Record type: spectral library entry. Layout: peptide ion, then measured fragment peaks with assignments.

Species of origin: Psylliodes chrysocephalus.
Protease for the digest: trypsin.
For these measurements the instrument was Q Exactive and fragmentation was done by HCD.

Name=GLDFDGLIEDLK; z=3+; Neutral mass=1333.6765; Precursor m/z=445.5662
Peak m/z & rel_int & annotation \\
120.081 & 306 & immonium F \\
129.103 & 182 & y_1-H2O \\
130.086 & 123 & y_1-NH3 \\
143.118 & 999 & a_2 \\
147.113 & 271 & y_1 \\
160.043 & 169 &  \\
164.776 & 25 &  \\
171.113 & 289 & b_2 \\
171.148 & 29 &  \\
175.087 & 44 &  \\
175.118 & 132 &  \\
185.128 & 35 &  \\
199.178 & 30 &  \\
201.123 & 29 &  \\
215.139 & 40 & internal IE-CO \\
217.097 & 42 &  \\
228.134 & 32 &  \\
229.099 & 174 &  \\
230.077 & 28 &  \\
231.097 & 104 &  \\
235.108 & 817 & internal DF-CO \\
242.186 & 72 & y_2-H2O \\
243.133 & 88 & internal IE \\
245.076 & 96 & internal ED \\
251.052 & 35 &  \\
260.166 & 25 &  \\
260.197 & 568 & y_2 \\
263.103 & 234 & internal DF \\
286.140 & 177 & b_3 \\
288.204 & 43 &  \\
303.170 & 37 &  \\
309.180 & 141 & y_5^2 \\
320.124 & 90 & internal FDG \\
331.162 & 30 &  \\
343.161 & 102 &  \\
354.202 & 32 &  \\
358.161 & 223 & internal IED \\
359.028 & 263 &  \\
375.225 & 253 & y_3 \\
378.130 & 47 & internal DFD \\
387.200 & 84 &  \\
401.286 & 75 &  \\
433.206 & 25 & b_4 \\
435.149 & 39 & internal DFDG \\
440.176 & 28 &  \\
458.189 & 39 &  \\
471.247 & 27 & internal LIED \\
486.256 & 217 & y_4-H2O \\
502.228 & 32 &  \\
503.221 & 36 &  \\
504.266 & 623 & y_4 \\
516.314 & 31 &  \\
530.222 & 29 & b_5-H2O \\
548.232 & 74 & b_5 \\
587.245 & 40 & b_6-H2O \\
605.255 & 114 & b_6 \\
617.350 & 652 & y_5 \\
631.341 & 32 &  \\
632.339 & 35 &  \\
633.349 & 88 &  \\
643.306 & 28 &  \\
787.456 & 162 & y_7 \\
884.473 & 29 & y_8-H2O \\
902.485 & 210 & y_8 \\
Conf.: 99%

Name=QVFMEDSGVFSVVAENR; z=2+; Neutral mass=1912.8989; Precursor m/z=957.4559
Peak m/z & rel_int & annotation \\
136.076 & 103 &  \\
155.118 & 73 &  \\
175.119 & 144 & y_1 \\
182.128 & 164 &  \\
183.113 & 433 &  \\
200.139 & 999 & a_2 \\
201.123 & 49 &  \\
203.118 & 49 &  \\
210.124 & 228 & b_2-H2O \\
211.108 & 81 & b_2-NH3 \\
214.118 & 214 &  \\
228.134 & 795 & b_2 \\
242.150 & 113 &  \\
247.144 & 45 & internal VF \\
251.123 & 180 & internal FM-CO \\
261.090 & 127 & internal ME \\
263.138 & 237 &  \\
279.115 & 126 & internal FM \\
289.162 & 339 & y_2 \\
305.107 & 88 &  \\
327.202 & 377 &  \\
341.146 & 75 &  \\
357.192 & 203 & b_3-H2O \\
358.176 & 470 & b_3-NH3 \\
375.203 & 572 & b_3 \\
376.117 & 113 & internal MED \\
398.240 & 904 &  \\
408.156 & 144 & internal FME \\
413.218 & 256 &  \\
418.206 & 203 & y_3 \\
469.310 & 75 &  \\
480.283 & 48 &  \\
488.223 & 45 &  \\
489.240 & 651 & y_4 \\
497.309 & 393 &  \\
506.240 & 86 & b_4 \\
523.183 & 112 & internal FMED \\
542.278 & 86 &  \\
588.309 & 461 & y_5 \\
609.320 & 87 &  \\
617.270 & 140 & b_5-H2O \\
618.257 & 92 & b_5-NH3 \\
626.351 & 579 &  \\
635.283 & 84 & b_5 \\
687.382 & 163 & y_6 \\
732.300 & 104 & b_6-H2O \\
733.290 & 82 & b_6-NH3 \\
739.437 & 151 &  \\
774.409 & 497 & y_7 \\
868.471 & 44 &  \\
921.480 & 938 & y_8 \\
939.452 & 99 &  \\
948.453 & 681 & parent-H2O^2 \\
969.494 & 128 &  \\
1020.548 & 185 & y_9 \\
1077.567 & 505 & y_10 \\
1164.602 & 580 & y_11 \\
1274.644 & 95 &  \\
1279.629 & 734 & y_12 \\
1390.640 & 110 &  \\
1408.671 & 632 & y_13 \\
1539.715 & 521 & y_14 \\
1546.188 & 46 &  \\
1686.778 & 720 & y_15 \\
Conf.: 99%